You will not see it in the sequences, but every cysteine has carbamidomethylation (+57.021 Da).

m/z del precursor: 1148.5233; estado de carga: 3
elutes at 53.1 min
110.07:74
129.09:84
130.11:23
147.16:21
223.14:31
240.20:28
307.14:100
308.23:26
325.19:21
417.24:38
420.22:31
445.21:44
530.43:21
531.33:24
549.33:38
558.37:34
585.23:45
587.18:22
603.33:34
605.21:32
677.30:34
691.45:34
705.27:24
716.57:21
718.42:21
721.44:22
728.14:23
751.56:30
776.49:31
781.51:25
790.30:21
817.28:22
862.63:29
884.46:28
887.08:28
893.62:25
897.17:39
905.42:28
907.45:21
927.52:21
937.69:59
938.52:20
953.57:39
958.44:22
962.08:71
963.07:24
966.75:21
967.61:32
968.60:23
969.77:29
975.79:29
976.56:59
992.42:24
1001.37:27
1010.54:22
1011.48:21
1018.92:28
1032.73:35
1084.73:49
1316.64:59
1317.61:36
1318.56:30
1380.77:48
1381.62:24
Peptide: ESEKENYLSEHCPPLHIPGSM[Oxidation]SEVQELCK
Probability correct: 0.98
Modified residues: oxidation on M21
Formula: C145H227N39O52S3
Monoisotopic mass: 3442.5479 Da
Precursor error: +0.0 ppm
Intensity explained: 37%
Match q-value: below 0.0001
From protein: Troponin I, fast skeletal muscle (Tnni2, P13412)
Location: 38-66
Observed mass: 3442.548 Da
Stretches of unproven order: E1-E5, N6-C12, P13-L15, P18-M21
Peak assignments: 307.14 = y2; 129.09 = y1-H2O; 110.07 = imm H; 1380.77 = y12; 585.23 = b5-H2O; 549.33 = y4; 1032.73 = b17++; 603.33 = b5; 677.30 = y5; 605.21 = b10++ or b15+++; 420.22 = y3; 776.49 = y6; 975.79 = b16++; 969.77 = y17++; 905.42 = y7; 992.42 = y8; 531.33 = y4-H2O; 1381.62 = y12 M+1; 907.45 = b15++; 147.16 = y1

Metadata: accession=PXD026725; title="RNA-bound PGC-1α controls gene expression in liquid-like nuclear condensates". The biological source of the sample is Mus musculus. The peptides come from proteins digested with trypsin. Fragments were measured at unit resolution, so match them within 0.5 m/z.